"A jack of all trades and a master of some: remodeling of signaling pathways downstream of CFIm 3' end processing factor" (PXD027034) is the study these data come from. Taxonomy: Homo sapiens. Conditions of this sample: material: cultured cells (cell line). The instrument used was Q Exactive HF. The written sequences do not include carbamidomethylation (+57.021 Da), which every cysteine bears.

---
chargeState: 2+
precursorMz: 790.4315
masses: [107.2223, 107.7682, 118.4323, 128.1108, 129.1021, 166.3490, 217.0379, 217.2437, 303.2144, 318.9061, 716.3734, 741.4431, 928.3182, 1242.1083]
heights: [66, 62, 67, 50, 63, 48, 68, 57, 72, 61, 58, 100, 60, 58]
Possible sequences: none found
Precursor neutral mass: 1578.848 Da